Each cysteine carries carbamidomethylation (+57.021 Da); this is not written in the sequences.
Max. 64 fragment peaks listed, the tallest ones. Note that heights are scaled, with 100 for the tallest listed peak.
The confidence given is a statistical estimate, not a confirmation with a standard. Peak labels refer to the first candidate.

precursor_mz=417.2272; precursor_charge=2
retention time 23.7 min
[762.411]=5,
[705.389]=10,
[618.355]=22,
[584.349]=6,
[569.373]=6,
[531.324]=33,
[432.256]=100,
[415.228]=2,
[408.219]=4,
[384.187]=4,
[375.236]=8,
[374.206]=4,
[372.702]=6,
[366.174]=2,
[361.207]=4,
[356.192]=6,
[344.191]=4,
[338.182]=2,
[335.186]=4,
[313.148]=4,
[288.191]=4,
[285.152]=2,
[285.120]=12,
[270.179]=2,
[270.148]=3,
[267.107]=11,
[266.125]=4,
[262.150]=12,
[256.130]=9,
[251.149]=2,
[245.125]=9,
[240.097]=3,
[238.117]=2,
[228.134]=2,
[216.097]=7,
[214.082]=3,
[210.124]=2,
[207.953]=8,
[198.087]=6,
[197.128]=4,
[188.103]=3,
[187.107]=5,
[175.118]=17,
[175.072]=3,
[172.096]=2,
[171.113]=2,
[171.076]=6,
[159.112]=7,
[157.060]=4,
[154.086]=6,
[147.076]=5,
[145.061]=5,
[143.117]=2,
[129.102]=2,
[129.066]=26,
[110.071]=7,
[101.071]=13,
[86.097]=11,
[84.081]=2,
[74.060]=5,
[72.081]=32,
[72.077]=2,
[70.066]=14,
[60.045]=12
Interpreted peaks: 175.118 -> y1 | 262.150 -> y2 | 375.236 -> y3 | 432.256 -> y4 | 531.324 -> y5 | 618.355 -> y6 | 705.389 -> y7 | 762.411 -> y8 | 129.066 -> b2 | 216.097 -> b3 | 245.125 -> y2-NH3 | 415.228 -> y4-NH3 | 344.191 -> y7-H2O 2+ | 372.702 -> y8-H2O 2+ | 198.087 -> b3-H2O | 285.120 -> b4-H2O | 384.187 -> b5-H2O | 101.071 -> a2 | 188.103 -> a3 | 408.219 -> prec-H2O 2+ | 143.117 -> int(GI-CO) | 145.061 -> int(GS) | 147.076 -> int(SS-CO) | 157.060 -> int(SS-H2O) | 159.112 -> int(SV-CO) | 171.113 -> int(GI) | 175.072 -> int(SS) | 187.107 -> int(SV) | 270.179 -> int(VGI) | 60.045 -> imm S | 72.081 -> imm V | 86.097 -> imm L/I
Best hit: AGSSVGISR (99%)
Modified residues: none; Theoretical neutral mass: 832.4403 Da; Share of listed intensity explained: 73%; Backbone bonds with an ion: 8 of 8; Taxon: Amycolatopsis mediterranei; Neutral mass: 832.440 Da

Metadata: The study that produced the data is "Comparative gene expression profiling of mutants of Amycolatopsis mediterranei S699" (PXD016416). This sample is of Amycolatopsis mediterranei S699 origin. Experimental condition: material: cells. Digestion: trypsin. Acquisition was done on Q Exactive.